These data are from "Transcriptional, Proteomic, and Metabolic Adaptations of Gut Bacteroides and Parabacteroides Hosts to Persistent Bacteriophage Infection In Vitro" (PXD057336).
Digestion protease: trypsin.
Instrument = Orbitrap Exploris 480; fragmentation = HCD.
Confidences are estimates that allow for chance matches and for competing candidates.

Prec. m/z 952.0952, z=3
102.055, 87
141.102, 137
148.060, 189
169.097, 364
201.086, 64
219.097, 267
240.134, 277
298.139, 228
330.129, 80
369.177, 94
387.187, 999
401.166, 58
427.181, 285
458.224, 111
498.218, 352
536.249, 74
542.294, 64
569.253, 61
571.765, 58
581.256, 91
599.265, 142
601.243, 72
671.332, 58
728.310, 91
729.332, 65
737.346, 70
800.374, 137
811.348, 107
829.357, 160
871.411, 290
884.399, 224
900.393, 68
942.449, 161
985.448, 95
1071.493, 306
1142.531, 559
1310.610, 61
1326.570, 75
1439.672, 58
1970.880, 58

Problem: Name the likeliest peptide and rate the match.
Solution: AAEEAEKAAAEAPAEEATETPAEEAPAAE (high)

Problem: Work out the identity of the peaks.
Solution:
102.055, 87 immonium E
141.102, 137 internal AP-CO
148.060, 189 y1
169.097, 364 internal AP
201.086, 64 y2-H2O
219.097, 267 y2
240.134, 277 internal APA
298.139, 228 internal EAP
330.129, 80 internal AEE
369.177, 94 y4-H2O
387.187, 999 y4
401.166, 58 b4
427.181, 285 internal PAEE
458.224, 111 y5
498.218, 352 internal PAEEA
536.249, 74 b11²⁺
542.294, 64 unassigned
569.253, 61 y6-H2O
571.765, 58 b12²⁺
581.256, 91 unassigned
599.265, 142 internal PAEEAT
601.243, 72 b6
671.332, 58 unassigned
728.310, 91 unassigned
729.332, 65 b7
737.346, 70 unassigned
800.374, 137 b8
811.348, 107 unassigned
829.357, 160 unassigned
871.411, 290 b9
884.399, 224 y9
900.393, 68 unassigned
942.449, 161 b10
985.448, 95 y10
1071.493, 306 b11
1142.531, 559 b12
1310.610, 61 b14
1326.570, 75 unassigned
1439.672, 58 b15
1970.880, 58 b20

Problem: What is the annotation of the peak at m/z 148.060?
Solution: m/z 148.060 = y1; the last residue (E), charge 1+.

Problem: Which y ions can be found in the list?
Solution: y1, y2, y4, y5, y9 and y10.

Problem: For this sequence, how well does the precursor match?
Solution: Since the calculated m/z is 952.0965, the error works out to -1.3 ppm.